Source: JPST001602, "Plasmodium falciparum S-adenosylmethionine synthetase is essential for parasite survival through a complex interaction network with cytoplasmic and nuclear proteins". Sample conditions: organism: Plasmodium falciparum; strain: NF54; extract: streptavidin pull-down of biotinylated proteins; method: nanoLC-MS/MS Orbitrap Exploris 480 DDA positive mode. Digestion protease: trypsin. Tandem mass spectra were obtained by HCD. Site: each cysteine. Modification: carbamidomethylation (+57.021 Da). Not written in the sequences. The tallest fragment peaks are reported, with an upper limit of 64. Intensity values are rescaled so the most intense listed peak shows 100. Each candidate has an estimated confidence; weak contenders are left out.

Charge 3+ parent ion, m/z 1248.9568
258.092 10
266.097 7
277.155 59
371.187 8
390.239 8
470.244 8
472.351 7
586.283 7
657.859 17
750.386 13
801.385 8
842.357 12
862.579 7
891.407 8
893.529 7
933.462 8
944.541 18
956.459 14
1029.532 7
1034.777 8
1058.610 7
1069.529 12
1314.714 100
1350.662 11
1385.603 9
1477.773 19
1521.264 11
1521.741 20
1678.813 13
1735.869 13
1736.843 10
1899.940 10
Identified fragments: int. PC 258.092; b(2) 277.155; b(3) 390.239; y(4) 472.351; y(11)++ 657.859; b(8) 933.462; y(8) 944.541; b(9)-NH3 1029.532; y(17)-H2O++ 1069.529; y(11) 1314.714; y(12) 1477.773; y(14) 1735.869
Putative IDs: {"LYISNLDNISDDILKEYEEYPCINTQELIVK": "90%"}
Modified residues: only the fixed ones; Elemental formula: C167H262N38O57S; Monoisotopic mass: 3743.8492 Da; Intensity explained: 59%; Bonds covered: 8 of 30